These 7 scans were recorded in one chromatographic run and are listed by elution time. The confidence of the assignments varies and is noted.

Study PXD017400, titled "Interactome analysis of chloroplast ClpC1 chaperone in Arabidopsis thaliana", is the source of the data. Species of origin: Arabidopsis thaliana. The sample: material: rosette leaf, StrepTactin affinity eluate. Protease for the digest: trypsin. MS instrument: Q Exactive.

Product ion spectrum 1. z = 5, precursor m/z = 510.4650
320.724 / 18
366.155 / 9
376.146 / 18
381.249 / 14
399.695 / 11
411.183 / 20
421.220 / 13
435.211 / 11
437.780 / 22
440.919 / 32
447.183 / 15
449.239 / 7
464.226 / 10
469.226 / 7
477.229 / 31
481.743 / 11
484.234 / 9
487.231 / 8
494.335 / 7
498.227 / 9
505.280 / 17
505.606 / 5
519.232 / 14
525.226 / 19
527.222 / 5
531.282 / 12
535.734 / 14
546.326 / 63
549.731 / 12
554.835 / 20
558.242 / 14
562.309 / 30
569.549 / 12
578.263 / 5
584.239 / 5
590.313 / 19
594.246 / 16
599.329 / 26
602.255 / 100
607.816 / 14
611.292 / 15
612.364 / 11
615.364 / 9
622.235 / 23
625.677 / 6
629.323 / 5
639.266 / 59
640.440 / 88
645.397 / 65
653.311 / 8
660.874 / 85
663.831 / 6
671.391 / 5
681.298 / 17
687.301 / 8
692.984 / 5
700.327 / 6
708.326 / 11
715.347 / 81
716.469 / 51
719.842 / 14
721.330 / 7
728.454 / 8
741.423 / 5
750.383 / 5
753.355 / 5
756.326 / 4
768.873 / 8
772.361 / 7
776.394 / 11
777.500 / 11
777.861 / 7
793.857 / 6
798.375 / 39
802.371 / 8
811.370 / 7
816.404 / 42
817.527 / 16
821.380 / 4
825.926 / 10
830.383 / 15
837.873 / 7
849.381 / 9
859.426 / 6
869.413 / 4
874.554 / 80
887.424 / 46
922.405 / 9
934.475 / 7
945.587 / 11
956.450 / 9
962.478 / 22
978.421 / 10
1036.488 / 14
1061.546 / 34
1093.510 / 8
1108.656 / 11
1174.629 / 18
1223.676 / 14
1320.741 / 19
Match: C(pam)VHNNPQGGHLPDYAPHPAIVLK, 0.70
Fragment annotation: 320.724 (y6++), 366.155 (HNN internal), 381.249 (PAIV internal), 411.183 (b3), 437.780 (y8++), 440.919 (y12+++), 494.335 (PAIVL internal), 525.226 (b4), 546.326 (y10-NH3++), 549.731 (b10-NH3++), 554.835 (y10++), 558.242 (b10++), 562.309 (y16+++), 615.364 (PHPAIV internal), 622.235 (b5-NH3), 639.266 (b5), 640.440 (y6), 660.874 (y12++), 681.298 (PDYAPH internal), 692.984 (b19+++), 777.500 (y7), 793.857 (b14-NH3++), 802.371 (b14++), 837.873 (b15++), 874.554 (y8), 945.587 (y9), 978.421 (b9), 1108.656 (y10), 1223.676 (y11), 1320.741 (y12)

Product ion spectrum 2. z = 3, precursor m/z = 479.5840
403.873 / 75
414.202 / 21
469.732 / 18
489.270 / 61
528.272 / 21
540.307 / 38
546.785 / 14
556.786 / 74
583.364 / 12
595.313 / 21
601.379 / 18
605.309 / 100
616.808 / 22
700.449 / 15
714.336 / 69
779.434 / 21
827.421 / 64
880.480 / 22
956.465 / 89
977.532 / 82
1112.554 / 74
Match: NLPGVELC(cam)HVE(me)R, 0.70 / NLPGVELC(cam)HVER(me), 0.15
The peaks do not settle the modification site.
Fragment annotation for the leading candidate: 403.873 (y10+++), 469.732 (y7-H2O++), 528.272 (y8++), 556.786 (y9++), 605.309 (y10++), 714.336 (y5), 827.421 (y6), 956.465 (y7), 1112.554 (y9)

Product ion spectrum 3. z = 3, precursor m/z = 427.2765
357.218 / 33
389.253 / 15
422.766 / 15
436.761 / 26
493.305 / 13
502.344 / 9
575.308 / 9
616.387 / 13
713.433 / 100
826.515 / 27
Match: AVALVLPNLK(cam)GK, 0.35
Fragment annotation: 357.218 (y6++), 389.253 (y3), 502.344 (y4), 616.387 (y5), 713.433 (y6), 826.515 (y7)

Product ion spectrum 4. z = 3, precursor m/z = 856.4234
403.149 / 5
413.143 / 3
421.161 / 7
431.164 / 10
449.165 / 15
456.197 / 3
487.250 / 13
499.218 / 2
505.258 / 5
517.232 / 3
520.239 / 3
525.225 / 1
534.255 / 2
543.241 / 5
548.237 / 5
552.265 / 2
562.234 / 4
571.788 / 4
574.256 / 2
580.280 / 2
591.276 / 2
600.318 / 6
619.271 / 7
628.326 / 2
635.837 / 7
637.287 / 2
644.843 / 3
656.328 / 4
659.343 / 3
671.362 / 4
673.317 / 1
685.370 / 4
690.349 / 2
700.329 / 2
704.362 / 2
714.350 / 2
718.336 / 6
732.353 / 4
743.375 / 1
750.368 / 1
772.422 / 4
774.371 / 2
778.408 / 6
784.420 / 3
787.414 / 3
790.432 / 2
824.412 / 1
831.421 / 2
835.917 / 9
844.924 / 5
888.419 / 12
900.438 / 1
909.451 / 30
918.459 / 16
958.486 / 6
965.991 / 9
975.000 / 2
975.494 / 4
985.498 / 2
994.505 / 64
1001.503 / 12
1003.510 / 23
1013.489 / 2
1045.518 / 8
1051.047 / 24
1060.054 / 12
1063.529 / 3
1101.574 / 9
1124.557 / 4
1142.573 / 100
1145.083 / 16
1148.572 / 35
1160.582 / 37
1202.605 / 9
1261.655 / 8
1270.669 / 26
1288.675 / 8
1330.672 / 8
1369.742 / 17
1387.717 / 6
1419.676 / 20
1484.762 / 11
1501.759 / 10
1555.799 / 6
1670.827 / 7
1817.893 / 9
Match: unknown

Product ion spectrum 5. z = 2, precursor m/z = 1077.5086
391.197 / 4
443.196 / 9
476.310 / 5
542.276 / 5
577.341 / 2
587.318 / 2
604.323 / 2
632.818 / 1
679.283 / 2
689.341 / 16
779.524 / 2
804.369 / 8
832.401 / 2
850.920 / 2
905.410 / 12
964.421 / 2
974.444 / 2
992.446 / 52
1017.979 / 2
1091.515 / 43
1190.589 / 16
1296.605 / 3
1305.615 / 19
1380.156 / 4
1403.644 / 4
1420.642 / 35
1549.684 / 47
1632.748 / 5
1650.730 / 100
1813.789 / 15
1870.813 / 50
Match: GILGYTEDDVVSTDFVGD(-h2o)NR, 0.85
Elemental formula: C93H140N24O35
Theoretical neutral mass: 2152.9913 Da
Bond coverage: 14 of 19
Order not shown by the fragments: G1-L3, G17-R20
Fragment annotation: 443.196 (y4), 542.276 (y5), 587.318 (b6-H2O), 689.341 (y6), 804.369 (y7), 905.410 (y8), 964.421 (b9), 974.444 (y9-H2O), 992.446 (y9), 1091.515 (y10), 1190.589 (y11), 1305.615 (y12), 1420.642 (y13), 1549.684 (y14), 1650.730 (y15), 1813.789 (y16), 1870.813 (y17)

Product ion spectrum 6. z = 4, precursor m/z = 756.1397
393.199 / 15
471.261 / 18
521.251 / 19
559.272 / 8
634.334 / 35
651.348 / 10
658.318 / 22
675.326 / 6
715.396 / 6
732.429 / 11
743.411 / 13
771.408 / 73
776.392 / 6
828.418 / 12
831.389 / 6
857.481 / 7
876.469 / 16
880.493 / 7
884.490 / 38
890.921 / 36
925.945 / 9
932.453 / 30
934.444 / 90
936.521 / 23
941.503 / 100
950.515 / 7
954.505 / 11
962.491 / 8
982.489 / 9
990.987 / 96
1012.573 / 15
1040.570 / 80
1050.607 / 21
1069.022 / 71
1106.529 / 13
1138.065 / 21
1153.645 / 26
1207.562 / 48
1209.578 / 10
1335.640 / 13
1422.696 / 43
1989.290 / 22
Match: LREDGSLIGVLSTEQSKTDDELLQMSR at M+1, 0.99
Elemental formula: C125H214N36O48S
Theoretical neutral mass: 3019.5132 Da
Bond coverage: 15 of 26
Order not shown by the fragments: L1-S6, T13-Q15, E21-L22, M25-R27
Fragment annotation: 393.199 (y3), 471.261 (b9++), 521.251 (y4), 634.334 (y5), 658.318 (b6), 743.411 (a7), 771.408 (b7), 831.389 (y14-H2O++), 876.469 (y7), 884.490 (b8), 890.921 (y15++), 934.444 (y16++), 941.503 (b9), 990.987 (y17++), 1040.570 (b10), 1069.022 (y19++), 1106.529 (y9), 1153.645 (b11), 1207.562 (y10), 1335.640 (y11), 1422.696 (y12)

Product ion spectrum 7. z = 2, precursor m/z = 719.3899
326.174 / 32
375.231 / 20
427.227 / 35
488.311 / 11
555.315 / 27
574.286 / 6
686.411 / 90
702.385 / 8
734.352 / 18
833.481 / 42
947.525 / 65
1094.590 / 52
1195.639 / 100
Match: EITFNFPTIDKL, 0.99
Elemental formula: C68H104N14O20
Theoretical neutral mass: 1436.7551 Da
Bond coverage: 6 of 11
Order not shown by the fragments: E1-I2, P7-T8, I9-L12
Fragment annotation: 326.174 (b3-H2O), 488.311 (y4), 555.315 (PTIDK internal), 686.411 (y6), 734.352 (b6-H2O), 833.481 (y7), 947.525 (y8), 1094.590 (y9), 1195.639 (y10)